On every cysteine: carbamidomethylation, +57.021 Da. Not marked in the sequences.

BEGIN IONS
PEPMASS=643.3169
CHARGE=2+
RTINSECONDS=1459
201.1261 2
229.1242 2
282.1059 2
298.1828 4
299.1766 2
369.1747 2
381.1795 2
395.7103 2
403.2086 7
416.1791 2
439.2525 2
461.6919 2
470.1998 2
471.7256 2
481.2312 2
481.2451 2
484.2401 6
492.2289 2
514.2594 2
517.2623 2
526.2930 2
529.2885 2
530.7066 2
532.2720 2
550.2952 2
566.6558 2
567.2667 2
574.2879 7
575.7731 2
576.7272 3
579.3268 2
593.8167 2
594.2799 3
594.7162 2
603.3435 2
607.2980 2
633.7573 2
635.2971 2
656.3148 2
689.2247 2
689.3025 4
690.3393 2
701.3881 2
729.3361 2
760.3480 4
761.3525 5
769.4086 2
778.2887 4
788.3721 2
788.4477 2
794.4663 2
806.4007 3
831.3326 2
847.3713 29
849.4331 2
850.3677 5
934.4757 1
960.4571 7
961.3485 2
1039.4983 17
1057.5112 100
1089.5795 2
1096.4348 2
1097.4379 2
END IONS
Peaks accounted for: y3 (403.2086), y4 (517.2623), y5 (574.2879), y6 (689.3025), y7 (760.3480), y8 (847.3713), y9 (960.4571), y10 (1057.5112), b4 (439.2525), b5 (526.2930), y9-18^2+ (471.7256), y10-18 (1039.4983), a2 (201.1261), internal PLSAD (484.2401)
Candidates:
- VEPLSADGNPMR [very high]
Modifications: none
Elemental formula: C53H88N16O19S
Calculated monoisotopic mass: 1284.6132 Da
Species: Brucella abortus
Measured neutral mass: 1284.619 Da
Order not fixed by the main ion series: V1-E2, P10-R12

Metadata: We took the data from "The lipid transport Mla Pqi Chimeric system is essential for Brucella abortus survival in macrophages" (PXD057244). Sampled organism(s): Brucella abortus. The study characterises Mpc, a lipid transport complex with homology to the Mla and Pqi systems, in Brucella abortus, looking at its roles in envelope stress tolerance, macrophage survival and outer membrane vesicle lipid composition. This proteomics dataset is a Strep-tag pull-down of MpcA from a strain carrying chromosomal MpcA-StrepTag, used to identify its interaction partners. Recorded for this sample: material: cell lysate; extract: Strep-tag affinity pull-down of MpcA (MagStrep XT beads). The proteins had been digested by trypsin. Spectra from timsTOF Pro.